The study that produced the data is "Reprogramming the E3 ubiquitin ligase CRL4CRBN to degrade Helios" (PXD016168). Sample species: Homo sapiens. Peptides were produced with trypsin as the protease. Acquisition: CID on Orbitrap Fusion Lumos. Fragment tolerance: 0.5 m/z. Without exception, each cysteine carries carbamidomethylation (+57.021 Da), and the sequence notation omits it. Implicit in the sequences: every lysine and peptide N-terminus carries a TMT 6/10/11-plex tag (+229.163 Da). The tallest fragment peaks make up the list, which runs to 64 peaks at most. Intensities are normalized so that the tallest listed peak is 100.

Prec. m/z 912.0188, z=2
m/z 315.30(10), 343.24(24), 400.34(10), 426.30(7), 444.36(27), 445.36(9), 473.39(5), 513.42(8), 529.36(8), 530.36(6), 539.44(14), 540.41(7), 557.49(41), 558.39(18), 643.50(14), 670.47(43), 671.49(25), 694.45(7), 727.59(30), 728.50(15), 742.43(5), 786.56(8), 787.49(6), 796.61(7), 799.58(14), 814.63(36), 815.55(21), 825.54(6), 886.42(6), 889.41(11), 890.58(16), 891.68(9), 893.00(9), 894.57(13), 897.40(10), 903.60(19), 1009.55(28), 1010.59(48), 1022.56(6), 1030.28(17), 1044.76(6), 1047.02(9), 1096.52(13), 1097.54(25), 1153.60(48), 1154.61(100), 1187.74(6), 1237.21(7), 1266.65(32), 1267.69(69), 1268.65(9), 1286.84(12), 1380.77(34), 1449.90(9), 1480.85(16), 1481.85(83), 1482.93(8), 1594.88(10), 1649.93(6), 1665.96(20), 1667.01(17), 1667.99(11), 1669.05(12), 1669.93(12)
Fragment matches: 315.30 -> a1, 343.24 -> b1, 426.30 -> b2-H2O, 444.36 -> b2, 445.36 -> b2 13C, 529.36 -> a3, 539.44 -> b3-H2O, 557.49 -> b3, 558.39 -> b3 13C, 670.47 -> b4, 694.45 -> y6, 727.59 -> b5, 728.50 -> b5 13C, 786.56 -> a6, 796.61 -> b6-H2O, 814.63 -> b6, 815.55 -> b6 13C, 825.54 -> y7, 894.57 -> y8-H2O or b7-NH3, 1009.55 -> y9, 1096.52 -> y10, 1153.60 -> y11, 1266.65 -> y12, 1267.69 -> b11-H2O, 1268.65 -> b11-H2O 13C, 1480.85 -> y14
Leading candidate: ITILGSPSMGVYLSR
Confidence: 0.99
Modifications: only the fixed ones | Elemental formula: C79[13C]4H140N19[15N]O23S | Theoretical neutral mass: 1822.0225 Da | Bond coverage: 8 of 14 | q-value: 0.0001 | Observed mass: 1822.023 Da